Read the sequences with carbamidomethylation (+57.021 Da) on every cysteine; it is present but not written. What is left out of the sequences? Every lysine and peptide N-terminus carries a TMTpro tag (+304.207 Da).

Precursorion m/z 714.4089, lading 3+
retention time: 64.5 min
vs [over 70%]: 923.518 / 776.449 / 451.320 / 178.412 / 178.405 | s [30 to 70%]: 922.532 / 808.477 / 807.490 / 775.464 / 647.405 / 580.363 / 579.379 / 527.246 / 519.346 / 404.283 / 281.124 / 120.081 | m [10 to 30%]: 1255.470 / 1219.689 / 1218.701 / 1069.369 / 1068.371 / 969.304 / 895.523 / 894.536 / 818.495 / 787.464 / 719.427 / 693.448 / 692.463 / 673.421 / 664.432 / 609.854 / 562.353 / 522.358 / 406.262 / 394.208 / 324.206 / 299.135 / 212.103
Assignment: TLQQ[Deamidated]FPGGSIDLQK, good
Mods: deamidation on Q4
Formula: C84[13C]14H159N19[15N]4O29
Precursor error: +1.1 ppm
Intensity explained: 51%
Cleavages seen: 9 of 13
From protein: Ethylmalonyl-CoA decarboxylase (ECHDC1, Q9NTX5)
Position in protein: 46-59
Taxon: Homo sapiens
Neutral mass: 2140.205 Da
Residues the ladder does not order: P6-I10
Annotation: immonium F 120.081, int(PGG) 212.103, int(PGGS) 299.135, b1 406.262, y1 451.320, b2 519.346, int(PGGSID) 527.246, y2-NH3 562.353, y2 579.379, y9^2 609.854, b3 647.405, y3 692.463, b4 776.449, y4 807.490, a5 895.523, b5 923.518, y9 1218.701

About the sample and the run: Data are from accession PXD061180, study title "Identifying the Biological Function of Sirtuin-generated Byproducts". The sample was taken from Homo sapiens. Experimental condition: strain: HCT116; material: cell lysate; extract: soluble fraction after 48-58 °C heat gradient; multiplexed treatments: water control, O-acetyl-ADP-ribose, ADP-ribose, nicotinamide, NAD, AMP (1 mM each). Protein cleavage by trypsin. Instrument used: Orbitrap Fusion Lumos. Fragmentation used: HCD.